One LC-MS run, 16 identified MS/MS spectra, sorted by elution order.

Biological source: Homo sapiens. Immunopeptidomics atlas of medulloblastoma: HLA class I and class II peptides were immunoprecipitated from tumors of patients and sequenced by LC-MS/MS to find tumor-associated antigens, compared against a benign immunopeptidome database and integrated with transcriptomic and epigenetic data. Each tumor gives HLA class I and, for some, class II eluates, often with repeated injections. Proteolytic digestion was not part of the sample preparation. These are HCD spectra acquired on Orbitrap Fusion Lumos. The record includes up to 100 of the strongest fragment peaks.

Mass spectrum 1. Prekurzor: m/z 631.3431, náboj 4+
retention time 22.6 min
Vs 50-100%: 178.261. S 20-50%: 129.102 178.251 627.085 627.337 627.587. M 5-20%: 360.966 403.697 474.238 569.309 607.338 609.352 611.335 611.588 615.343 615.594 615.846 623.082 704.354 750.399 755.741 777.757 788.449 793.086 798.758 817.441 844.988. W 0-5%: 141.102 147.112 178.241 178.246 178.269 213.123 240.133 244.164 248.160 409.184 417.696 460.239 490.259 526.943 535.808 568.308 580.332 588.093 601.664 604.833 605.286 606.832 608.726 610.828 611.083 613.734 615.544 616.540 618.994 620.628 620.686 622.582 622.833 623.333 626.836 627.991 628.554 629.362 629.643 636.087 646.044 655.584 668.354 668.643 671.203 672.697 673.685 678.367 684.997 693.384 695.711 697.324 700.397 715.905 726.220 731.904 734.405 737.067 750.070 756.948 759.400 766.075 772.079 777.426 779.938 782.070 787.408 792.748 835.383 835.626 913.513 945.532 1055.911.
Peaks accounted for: 147.112 y1+, 248.160 y2+, 490.259 y4+, 605.286 y5+, 704.354 y6+, 817.441 y7+, 945.532 y8+, 610.828 y10++, 731.904 y12++, 788.449 y13++, 844.988 y14++, 913.513 y15++, 609.352 y15+++, 755.741 y20+++, 798.758 y21+++, 697.324 b7+, 417.696 b8++, 474.238 b9++, 569.309 b15+++, 678.367 b18+++, 792.748 b21+++, 129.102 y1-H2O+, 779.938 y13-NH3++, 240.133 b2-H2O+, 409.184 b8-NH3++, 615.343 p-CH4SO++++, 626.836 p-H2O++++, 627.085 p-NH3++++, 615.594 p-CH4SO++++ M+1, 615.846 p-CH4SO++++ M+2, 627.337 p-NH3++++ M+1, 627.587 p-NH3++++ M+2
Call: KEGGPNNHLLKNM(+15.99)KKIVDQNTK
Estimated probability: 99%
Order not fixed by the main ion series: G3-N7, K11-N12, M13-K14, Q19-N20

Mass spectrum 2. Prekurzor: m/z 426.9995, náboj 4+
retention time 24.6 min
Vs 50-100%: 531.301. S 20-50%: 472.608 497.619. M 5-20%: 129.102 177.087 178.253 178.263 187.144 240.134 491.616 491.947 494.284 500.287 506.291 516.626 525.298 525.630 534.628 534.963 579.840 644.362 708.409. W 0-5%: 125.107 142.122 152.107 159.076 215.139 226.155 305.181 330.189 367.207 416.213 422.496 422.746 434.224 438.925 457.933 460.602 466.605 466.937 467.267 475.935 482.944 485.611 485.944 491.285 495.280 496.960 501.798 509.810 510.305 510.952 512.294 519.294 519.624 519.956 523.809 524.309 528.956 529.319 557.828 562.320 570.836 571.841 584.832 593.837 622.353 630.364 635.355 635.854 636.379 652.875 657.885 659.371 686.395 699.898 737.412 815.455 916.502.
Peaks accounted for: 177.087 y2+, 305.181 y3+, 434.224 y4+, 562.320 y5+, 659.371 y6+, 330.189 y6++, 557.828 y10++, 497.619 y13+++, 531.301 y14+++, 215.139 b2+, 523.809 b9++, 636.379 b11++, 510.305 b13+++, 159.076 y2-H2O+, 416.213 y4-H2O+, 708.409 y12-H2O++, 737.412 y13-NH3++, 187.144 a2+, 422.496 p-H2O++++, 422.746 p-NH3++++, 226.155 int PK, 524.309 b9++ M+1
Call: LTGYRVRVTPKEKTG
Estimated probability: 99%
Order not fixed by the main ion series: G3-R5, V6-T9, T14-G15

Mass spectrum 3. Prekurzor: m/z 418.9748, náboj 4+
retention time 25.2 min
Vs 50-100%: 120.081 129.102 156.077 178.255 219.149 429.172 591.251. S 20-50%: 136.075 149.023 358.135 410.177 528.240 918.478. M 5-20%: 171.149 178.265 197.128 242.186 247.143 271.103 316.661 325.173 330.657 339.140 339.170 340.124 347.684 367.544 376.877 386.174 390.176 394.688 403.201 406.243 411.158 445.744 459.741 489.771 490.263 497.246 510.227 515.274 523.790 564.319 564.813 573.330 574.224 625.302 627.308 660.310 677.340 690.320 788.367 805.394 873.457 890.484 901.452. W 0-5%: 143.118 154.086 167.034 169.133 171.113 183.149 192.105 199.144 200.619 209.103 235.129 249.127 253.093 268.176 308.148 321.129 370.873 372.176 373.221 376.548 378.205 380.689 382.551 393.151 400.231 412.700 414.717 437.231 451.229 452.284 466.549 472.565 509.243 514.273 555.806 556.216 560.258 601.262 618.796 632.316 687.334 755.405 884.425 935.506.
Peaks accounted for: 156.077 y1+, 271.103 y2+, 358.135 y3+, 429.172 y4+, 528.240 y5+, 627.308 y6+, 755.405 y7+, 378.205 y7++, 400.231 b3+, 200.619 b3++, 514.273 b4+, 677.340 b5+, 339.170 b5++, 805.394 b6+, 403.201 b6++, 918.478 b7+, 459.741 b7++, 523.790 b8++, 573.330 b9++, 382.551 b9+++, 253.093 y2-H2O+, 340.124 y3-H2O+, 411.158 y4-H2O+, 510.227 y5-H2O+, 489.771 y9-H2O++, 490.263 y9-NH3++, 268.176 b2-NH3+, 192.105 b3-NH3++, 497.246 b4-NH3+, 249.127 b4-NH3++, 660.310 b5-NH3+, 330.657 b5-NH3++, 788.367 b6-NH3+, 394.688 b6-NH3++, 901.452 b7-NH3+, 451.229 b7-NH3++, 515.274 b8-NH3++, 564.319 b9-H2O++, 564.813 b9-NH3++, 890.484 a7+, 414.717 p-NH3++++, 143.118 int VA-CO, 171.113 int VA, 171.149 int VV-CO, 199.144 int VV, 242.186 int IK, 136.075 immonium Y
Call: KRDNYQIKVVASDH
Estimated probability: 99%
Order not fixed by the main ion series: K1-D3

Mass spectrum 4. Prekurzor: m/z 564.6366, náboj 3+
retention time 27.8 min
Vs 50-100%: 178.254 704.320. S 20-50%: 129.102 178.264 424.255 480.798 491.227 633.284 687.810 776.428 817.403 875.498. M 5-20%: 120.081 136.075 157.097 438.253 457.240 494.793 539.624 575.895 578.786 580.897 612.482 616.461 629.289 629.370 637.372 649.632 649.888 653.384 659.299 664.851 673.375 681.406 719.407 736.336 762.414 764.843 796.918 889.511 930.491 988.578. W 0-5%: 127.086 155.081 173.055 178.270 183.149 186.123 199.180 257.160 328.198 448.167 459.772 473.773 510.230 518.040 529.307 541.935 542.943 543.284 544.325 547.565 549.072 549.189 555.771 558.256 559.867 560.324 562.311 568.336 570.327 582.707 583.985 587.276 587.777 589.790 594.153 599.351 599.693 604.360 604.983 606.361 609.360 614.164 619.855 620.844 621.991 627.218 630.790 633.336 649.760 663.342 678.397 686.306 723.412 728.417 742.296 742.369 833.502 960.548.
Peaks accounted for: 448.167 y5+, 633.284 y7+, 704.320 y8+, 817.403 y9+, 930.491 y10+, 796.918 y16++, 157.097 b2+, 599.351 b6+, 762.414 b7+, 875.498 b8+, 438.253 b8++, 988.578 b9+, 494.793 b9++, 173.055 y2-H2O+, 558.256 y6-H2O+, 686.306 y8-H2O+, 129.102 a2+, 186.123 a3+, 257.160 int AGK, 328.198 int AGKA, 136.075 immonium Y
Call: VGGKKEYLIAGKAEGDG
Estimated probability: 99%
Order not fixed by the main ion series: G3-E6, G11-K12, A13-G17

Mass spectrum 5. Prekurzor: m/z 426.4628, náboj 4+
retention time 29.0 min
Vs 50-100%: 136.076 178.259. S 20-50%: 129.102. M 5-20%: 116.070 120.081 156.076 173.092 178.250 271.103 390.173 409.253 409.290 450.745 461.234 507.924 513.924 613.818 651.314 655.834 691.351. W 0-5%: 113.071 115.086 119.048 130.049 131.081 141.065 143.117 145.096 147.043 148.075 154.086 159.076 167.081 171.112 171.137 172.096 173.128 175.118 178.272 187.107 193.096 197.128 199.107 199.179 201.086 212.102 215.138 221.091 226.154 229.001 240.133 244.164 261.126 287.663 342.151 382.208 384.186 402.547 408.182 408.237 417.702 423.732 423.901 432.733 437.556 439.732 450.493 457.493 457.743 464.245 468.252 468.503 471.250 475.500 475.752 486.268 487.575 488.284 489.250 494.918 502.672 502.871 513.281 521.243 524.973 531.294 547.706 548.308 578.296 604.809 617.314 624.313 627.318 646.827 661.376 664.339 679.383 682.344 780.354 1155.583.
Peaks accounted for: 156.076 y1+, 271.103 y2+, 384.186 y3+, 521.243 y4+, 261.126 y4++, 627.318 y10++, 655.834 y11++, 437.556 y11+++, 691.351 y12++, 461.234 y12+++, 494.918 y13+++, 513.924 y14+++, 221.091 b2+, 646.827 y11-H2O++, 682.344 y12-H2O++, 651.314 b12-H2O++, 193.096 a2+, 120.081 immonium F, 136.076 immonium Y
Call: YGTAGFRTKAEHLDH
Estimated probability: 99%
Order not fixed by the main ion series: F6-E11

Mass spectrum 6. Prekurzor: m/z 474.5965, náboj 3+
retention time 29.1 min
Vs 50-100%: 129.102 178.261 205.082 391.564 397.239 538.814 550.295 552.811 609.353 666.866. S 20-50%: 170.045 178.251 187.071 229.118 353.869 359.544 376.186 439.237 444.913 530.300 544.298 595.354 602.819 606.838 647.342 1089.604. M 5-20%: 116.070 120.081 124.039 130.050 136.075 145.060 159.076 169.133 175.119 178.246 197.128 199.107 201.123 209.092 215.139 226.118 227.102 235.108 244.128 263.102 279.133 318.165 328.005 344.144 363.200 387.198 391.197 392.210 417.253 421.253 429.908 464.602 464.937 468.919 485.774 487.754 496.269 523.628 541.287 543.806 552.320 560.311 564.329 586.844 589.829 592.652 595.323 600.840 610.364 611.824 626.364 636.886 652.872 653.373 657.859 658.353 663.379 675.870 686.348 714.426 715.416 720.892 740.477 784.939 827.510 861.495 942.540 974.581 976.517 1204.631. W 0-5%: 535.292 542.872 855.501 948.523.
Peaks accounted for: 205.082 y2+, 318.165 y3+, 589.829 y10++, 647.342 y11++, 244.128 b2+, 391.197 b3+, 496.269 b8++, 552.811 b9++, 609.353 b10++, 666.866 b11++, 187.071 y2-H2O+, 226.118 b2-H2O+, 227.102 b2-NH3+, 487.754 b8-NH3++, 543.806 b9-H2O++, 544.298 b9-NH3++, 600.840 b10-NH3++, 657.859 b11-H2O++, 658.353 b11-NH3++, 363.200 a3+, 468.919 p-NH3+++, 120.081 immonium F
Call: KDFSTKRQIIDA
Estimated probability: 99%
Order not fixed by the main ion series: S4-Q8

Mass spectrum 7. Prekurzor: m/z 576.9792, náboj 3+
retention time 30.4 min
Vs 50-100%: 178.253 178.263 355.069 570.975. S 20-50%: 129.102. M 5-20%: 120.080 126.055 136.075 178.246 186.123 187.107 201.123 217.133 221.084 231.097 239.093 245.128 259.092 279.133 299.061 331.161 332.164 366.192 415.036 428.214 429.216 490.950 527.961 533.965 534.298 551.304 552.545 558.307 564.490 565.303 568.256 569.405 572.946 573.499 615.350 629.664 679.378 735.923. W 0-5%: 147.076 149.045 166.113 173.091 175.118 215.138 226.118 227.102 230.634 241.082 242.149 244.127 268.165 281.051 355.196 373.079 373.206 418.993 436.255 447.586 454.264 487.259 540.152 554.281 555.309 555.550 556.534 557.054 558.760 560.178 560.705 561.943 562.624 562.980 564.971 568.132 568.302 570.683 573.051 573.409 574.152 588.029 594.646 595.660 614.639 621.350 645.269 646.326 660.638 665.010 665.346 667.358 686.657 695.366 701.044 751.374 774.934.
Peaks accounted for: 175.118 y1+, 166.113 y2++, 230.634 y3++, 366.192 y6++, 487.259 y8++, 551.304 y9++, 615.350 y10++, 679.378 y11++, 735.923 y12++, 490.950 y12+++, 533.965 y13+++, 259.092 b2+, 241.082 b2-H2O+, 231.097 a2+, 570.975 p-H2O+++, 534.298 y13+++ M+1
Call: EEIQKKLEAAEERR
Estimated probability: 99%
Order not fixed by the main ion series: L7-E8, A9-E11

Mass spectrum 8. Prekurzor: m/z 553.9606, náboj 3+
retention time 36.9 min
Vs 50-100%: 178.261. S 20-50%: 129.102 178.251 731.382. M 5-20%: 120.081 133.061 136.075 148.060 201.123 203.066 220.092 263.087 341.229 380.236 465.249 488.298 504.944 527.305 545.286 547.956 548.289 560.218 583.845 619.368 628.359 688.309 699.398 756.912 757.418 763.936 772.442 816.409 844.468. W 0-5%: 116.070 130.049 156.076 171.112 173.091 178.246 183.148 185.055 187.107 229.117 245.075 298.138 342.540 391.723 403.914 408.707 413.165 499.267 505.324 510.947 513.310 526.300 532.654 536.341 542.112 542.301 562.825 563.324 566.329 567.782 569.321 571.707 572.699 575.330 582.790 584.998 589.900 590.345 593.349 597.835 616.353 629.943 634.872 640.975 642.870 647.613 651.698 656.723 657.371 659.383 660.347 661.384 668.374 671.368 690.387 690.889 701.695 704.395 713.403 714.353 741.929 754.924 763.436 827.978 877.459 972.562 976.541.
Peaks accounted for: 148.060 y1+, 263.087 y2+, 560.218 y5+, 688.309 y6+, 816.409 y7+, 408.707 y7++, 465.249 y8++, 341.229 b3+, 488.298 b4+, 616.353 b5+, 731.382 b6+, 844.468 b7+, 972.562 b8+, 634.872 b11++, 699.398 b12++, 756.912 b13++, 130.049 y1-H2O+, 245.075 y2-H2O+, 714.353 b6-NH3+, 690.387 b12-H2O++, 690.889 b12-NH3++, 547.956 p-H2O+++, 548.289 p-NH3+++, 298.138 int PAE, 413.165 int PAED, 120.081 immonium F, 757.418 b13++ M+1
Call: RALFQDIKKPAEDE
Estimated probability: 99%
Order not fixed by the main ion series: R1-L3, P10-A11

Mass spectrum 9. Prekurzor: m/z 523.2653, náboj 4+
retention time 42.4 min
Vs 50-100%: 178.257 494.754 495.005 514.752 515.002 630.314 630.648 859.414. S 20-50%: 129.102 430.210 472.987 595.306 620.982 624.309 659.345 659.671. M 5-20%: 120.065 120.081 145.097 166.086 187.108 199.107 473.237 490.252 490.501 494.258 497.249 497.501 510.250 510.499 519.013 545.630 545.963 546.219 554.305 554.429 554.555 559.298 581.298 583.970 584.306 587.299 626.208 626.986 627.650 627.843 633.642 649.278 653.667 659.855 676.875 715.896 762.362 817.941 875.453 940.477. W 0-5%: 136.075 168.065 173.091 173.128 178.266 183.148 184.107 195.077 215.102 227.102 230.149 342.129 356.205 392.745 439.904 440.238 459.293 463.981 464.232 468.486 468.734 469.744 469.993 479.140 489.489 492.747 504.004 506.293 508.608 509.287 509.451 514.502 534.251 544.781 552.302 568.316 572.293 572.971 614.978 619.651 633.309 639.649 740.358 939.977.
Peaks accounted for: 120.065 y1+, 534.251 y4+, 649.278 y5+, 762.362 y6+, 859.414 y7+, 430.210 y7++, 494.258 y8++, 544.781 y9++, 595.306 y10++, 439.904 y11+++, 715.896 y12++, 817.941 y14++, 545.630 y14+++, 875.453 y15++, 583.970 y15+++, 939.977 y16++, 626.986 y16+++, 494.754 y17++++, 195.077 b2-NH3+, 492.747 b9-H2O++, 184.107 a2+, 519.013 p-NH3++++, 342.129 int PED, 459.293 int KTTK, 546.219 int PEDGF, 740.358 int PLDREE, 120.081 immonium F, 440.238 y11+++ M+1, 495.005 y17++++ M+1, 545.963 y14+++ M+1, 584.306 y15+++ M+1, 940.477 y16++ M+1
Call: NPEDGFIKTTKPLDREET
Estimated probability: 99%
Order not fixed by the main ion series: G5-F6, R15-E17

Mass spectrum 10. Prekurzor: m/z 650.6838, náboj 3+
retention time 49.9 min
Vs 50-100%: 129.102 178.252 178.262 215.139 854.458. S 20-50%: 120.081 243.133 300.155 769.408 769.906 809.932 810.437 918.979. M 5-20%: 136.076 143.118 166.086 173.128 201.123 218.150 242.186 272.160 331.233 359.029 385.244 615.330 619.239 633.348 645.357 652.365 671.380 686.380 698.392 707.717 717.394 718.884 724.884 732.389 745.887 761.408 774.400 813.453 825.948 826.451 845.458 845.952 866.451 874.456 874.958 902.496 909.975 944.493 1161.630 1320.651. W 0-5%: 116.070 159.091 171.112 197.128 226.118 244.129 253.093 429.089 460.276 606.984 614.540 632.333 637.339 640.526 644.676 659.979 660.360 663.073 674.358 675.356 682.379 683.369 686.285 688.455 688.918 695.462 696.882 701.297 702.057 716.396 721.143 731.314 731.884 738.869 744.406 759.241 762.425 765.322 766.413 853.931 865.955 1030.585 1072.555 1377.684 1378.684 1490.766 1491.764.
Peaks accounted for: 218.150 y2+, 331.233 y3+, 460.276 y4+, 660.360 y6+, 774.400 y7+, 902.496 y8+, 1030.585 y9+, 1161.630 y10+, 718.884 y12++, 769.408 y13++, 825.948 y14++, 854.458 y15++, 918.979 y16++, 243.133 b2+, 300.155 b3+, 1490.766 b13+, 745.887 b13++, 201.123 y2-NH3+, 845.458 y15-H2O++, 845.952 y15-NH3++, 909.975 y16-H2O++, 637.339 b11-NH3++, 215.139 a2+, 272.160 a3+, 644.676 p-H2O+++, 143.118 int GL-CO, 171.112 int GL, 242.186 int LK, 120.081 immonium F, 769.906 y13++ M+1, 826.451 y14++ M+1, 1491.764 b13+ M+1
Call: LEGLTFQMKKNAEELKA
Estimated probability: 99%
Order not fixed by the main ion series: F6-Q7, A12-E13, K16-A17

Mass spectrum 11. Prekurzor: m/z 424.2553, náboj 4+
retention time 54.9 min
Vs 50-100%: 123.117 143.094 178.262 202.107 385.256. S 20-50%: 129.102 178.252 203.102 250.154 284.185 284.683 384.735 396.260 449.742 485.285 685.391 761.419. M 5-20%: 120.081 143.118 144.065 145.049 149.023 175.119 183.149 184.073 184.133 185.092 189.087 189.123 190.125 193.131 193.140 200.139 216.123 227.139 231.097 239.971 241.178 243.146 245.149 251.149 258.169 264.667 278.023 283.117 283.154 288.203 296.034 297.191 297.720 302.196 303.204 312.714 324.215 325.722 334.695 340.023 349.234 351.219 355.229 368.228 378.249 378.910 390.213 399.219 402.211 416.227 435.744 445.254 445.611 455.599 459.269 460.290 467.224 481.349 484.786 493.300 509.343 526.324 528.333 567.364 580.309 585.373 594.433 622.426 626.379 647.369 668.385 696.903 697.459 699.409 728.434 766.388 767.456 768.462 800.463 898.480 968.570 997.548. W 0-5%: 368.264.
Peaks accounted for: 189.123 y2+, 697.459 y7+, 349.234 y7++, 231.097 b2+, 761.419 b7+, 898.480 b8+, 449.742 b8++, 997.548 b9+, 647.369 b12++, 696.903 b13++, 203.102 a2+, 120.081 immonium F
Call: TEAKAFLHVPAKVIIG
Estimated probability: 90%
Order not fixed by the main ion series: T1-E2, A3-L7, P10-K12, I15-G16
Likely also present: DTIHIWKTNSLPLR/4 at m/z 424.24, with 175.119 y1+, 288.203 y2+, 385.256 y3+, 467.224 b4+, 580.309 b5+, 585.373 y5+, 766.388 b6+, 800.463 y7+

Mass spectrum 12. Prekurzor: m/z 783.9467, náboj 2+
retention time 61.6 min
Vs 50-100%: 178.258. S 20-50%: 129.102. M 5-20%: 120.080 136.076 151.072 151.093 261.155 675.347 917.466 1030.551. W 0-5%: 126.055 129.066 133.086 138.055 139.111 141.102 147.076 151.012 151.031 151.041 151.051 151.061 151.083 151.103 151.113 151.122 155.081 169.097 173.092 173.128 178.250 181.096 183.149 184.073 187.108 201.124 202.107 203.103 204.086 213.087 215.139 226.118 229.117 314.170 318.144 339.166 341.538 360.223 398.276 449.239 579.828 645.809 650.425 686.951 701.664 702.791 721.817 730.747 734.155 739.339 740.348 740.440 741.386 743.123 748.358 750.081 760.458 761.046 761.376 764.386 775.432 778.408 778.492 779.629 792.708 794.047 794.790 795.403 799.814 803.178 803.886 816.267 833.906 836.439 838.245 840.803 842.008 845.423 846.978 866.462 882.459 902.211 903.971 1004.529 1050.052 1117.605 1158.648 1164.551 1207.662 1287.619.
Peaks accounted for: 261.155 y2+, 360.223 y3+, 761.376 y7+, 917.466 y9+, 1030.551 y10+, 1158.648 y11+, 579.828 y11++, 650.425 b6+, 1207.662 b12+, 775.432 p-NH3++
Call: (-17.03)-QIALKLGVTANDVKN
Estimated probability: 90%
Order not fixed by the main ion series: Q1-L4, G7-V8, T9-D12, K14-N15

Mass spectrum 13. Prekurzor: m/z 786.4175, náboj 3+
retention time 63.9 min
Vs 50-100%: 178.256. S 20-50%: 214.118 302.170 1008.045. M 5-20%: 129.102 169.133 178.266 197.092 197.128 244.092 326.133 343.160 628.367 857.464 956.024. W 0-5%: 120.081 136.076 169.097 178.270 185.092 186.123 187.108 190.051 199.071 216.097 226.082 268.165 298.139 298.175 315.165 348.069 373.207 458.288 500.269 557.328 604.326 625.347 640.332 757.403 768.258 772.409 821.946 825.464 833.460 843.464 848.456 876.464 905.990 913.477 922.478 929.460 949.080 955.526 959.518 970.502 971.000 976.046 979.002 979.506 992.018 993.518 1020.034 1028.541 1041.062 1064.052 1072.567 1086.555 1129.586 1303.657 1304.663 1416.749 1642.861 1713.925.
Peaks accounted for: 302.170 y3+, 373.207 y4+, 959.518 y18++, 1008.045 y19++, 1072.567 y20++, 1129.586 y21++, 214.118 b2+, 343.160 b3+, 640.332 b6+, 1028.541 b19++, 187.108 y2-H2O+, 976.046 y19-CH4SO++, 1064.052 y20-NH3++, 197.092 b2-NH3+, 326.133 b3-NH3+, 1020.034 b19-NH3++, 186.123 a2+, 315.165 a3+, 268.165 int VAP, 298.175 int PSI
Call: VNEPSILEM(+15.99)SRGVKLTDVAPVS
Estimated probability: 90%
Order not fixed by the main ion series: S5-I6, L7-V18, P20-S22

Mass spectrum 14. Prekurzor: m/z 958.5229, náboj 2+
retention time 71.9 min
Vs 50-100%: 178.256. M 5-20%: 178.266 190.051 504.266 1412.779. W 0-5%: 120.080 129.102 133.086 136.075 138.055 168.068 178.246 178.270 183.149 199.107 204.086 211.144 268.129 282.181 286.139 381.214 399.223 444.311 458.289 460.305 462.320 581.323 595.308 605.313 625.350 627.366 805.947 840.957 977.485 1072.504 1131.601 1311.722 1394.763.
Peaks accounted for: 504.266 y5+, 605.313 y6+, 211.144 b2+, 282.181 b3+, 595.308 b6+, 1311.722 b12+, 1412.779 b13+, 805.947 b15++, 1394.763 b13-H2O+, 183.149 a2+, 120.080 immonium F
Call: IPAPTDLKFTQVTPTSLS
Estimated probability: 90%
Order not fixed by the main ion series: I1-P2, P4-D6, L7-V12, P14-T15, S16-S18

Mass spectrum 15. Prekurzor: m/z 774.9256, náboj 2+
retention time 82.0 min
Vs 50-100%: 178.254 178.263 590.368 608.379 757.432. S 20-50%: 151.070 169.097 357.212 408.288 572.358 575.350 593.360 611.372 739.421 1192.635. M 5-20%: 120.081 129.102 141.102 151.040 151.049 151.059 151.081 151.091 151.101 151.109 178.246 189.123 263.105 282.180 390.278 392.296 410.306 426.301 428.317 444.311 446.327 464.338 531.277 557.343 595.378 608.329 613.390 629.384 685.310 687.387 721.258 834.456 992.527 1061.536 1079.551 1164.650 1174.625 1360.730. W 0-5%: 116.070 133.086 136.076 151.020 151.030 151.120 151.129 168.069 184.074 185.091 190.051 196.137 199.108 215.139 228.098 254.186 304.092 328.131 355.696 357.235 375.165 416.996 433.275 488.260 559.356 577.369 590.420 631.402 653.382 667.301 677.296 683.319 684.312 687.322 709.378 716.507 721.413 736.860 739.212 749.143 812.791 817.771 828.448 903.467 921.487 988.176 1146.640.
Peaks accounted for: 189.123 y2+, 357.212 y4+, 687.387 b6+, 834.456 b7+, 921.487 b8+, 992.527 b9+, 1079.551 b10+, 1192.635 b11+, 1360.730 b13+, 903.467 b8-H2O+, 1061.536 b10-H2O+, 531.277 b10-H2O++, 1174.625 b11-H2O+, 1164.650 a11+, 120.081 immonium F
Call: HPPELLFSASLPALG
Estimated probability: 99%
Order not fixed by the main ion series: H1-L6, P12-A13, L14-G15

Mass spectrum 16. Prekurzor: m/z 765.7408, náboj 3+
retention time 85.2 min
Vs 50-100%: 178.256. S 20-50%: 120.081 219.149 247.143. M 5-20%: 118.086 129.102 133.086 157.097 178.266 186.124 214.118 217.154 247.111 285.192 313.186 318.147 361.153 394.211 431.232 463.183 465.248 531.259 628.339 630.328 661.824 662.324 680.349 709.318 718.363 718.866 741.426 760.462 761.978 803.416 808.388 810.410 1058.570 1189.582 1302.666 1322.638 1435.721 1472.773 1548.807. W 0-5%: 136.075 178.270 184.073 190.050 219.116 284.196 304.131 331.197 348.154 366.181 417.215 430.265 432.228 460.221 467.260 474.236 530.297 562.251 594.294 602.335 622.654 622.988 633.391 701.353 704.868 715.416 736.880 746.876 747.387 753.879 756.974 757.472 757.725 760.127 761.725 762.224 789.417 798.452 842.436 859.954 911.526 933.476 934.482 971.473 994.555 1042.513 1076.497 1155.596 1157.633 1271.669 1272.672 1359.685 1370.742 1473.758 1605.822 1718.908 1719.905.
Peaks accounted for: 118.086 y1+, 217.154 y2+, 331.197 y4+, 430.265 y5+, 247.143 b2+, 394.211 b3+, 465.248 b4+, 594.294 b5+, 709.318 b6+, 808.388 b7+, 1322.638 b13+, 661.824 b13++, 1435.721 b14+, 718.363 b14++, 1548.807 b15+, 1605.822 b16+, 803.416 b16++, 1718.908 b17+, 859.954 b17++, 933.476 b18++, 313.186 y4-H2O+, 219.149 a2+, 214.118 int VGG, 284.196 int IIG, 304.131 int M(+15.99)VG, 318.147 int GLM(+15.99), 348.154 int FAE, 361.153 int M(+15.99)VGG, 366.181 int FFA, 417.215 int GLM(+15.99)V, 431.232 int IGLM(+15.99), 463.183 int FAED, 120.081 immonium F, 662.324 b13++ M+1, 718.866 b14++ M+1, 1719.905 b17+ M+1
Call: VFFAEDVGSNKGAIIGLM(+15.99)VGGVV
Estimated probability: 99%
Order not fixed by the main ion series: V1-F2, G8-A13